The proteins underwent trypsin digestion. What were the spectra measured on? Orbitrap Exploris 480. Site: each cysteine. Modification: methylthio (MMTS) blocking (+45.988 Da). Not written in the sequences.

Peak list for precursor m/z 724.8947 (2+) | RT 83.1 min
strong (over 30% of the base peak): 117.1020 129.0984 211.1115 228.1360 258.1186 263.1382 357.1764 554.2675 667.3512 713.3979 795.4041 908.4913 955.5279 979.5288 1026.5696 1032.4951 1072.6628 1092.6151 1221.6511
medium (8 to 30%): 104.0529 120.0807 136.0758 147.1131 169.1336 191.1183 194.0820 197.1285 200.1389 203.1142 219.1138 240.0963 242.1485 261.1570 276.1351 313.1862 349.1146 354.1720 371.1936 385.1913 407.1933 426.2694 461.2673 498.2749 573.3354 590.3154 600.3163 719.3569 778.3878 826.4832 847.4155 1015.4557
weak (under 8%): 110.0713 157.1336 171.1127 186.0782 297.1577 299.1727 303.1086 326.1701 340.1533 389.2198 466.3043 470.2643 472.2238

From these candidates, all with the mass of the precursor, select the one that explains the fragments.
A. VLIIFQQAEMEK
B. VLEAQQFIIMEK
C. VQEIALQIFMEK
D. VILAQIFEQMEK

C. For the b and y ions, the match counts are 2 for A, 3 for B, 12 for C and 2 for D.

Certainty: confident, 99%
Labelled peaks:
104.0529 → imm. M
120.0807 → imm. F
147.1131 → y1
200.1389 → a2
211.1115 → b2-NH3
228.1360 → b2
242.1485 → int(LQ)
313.1862 → int(ALQ)
340.1533 → b3-NH3
357.1764 → b3
371.1936 → int(QEI)
389.2198 → int(QIF)
407.1933 → y3
426.2694 → int(IALQ)
470.2643 → b4
554.2675 → y4
667.3512 → y5
778.3878 → y6-NH3
795.4041 → y6
908.4913 → y7
979.5288 → y8
1092.6151 → y9
1221.6511 → y10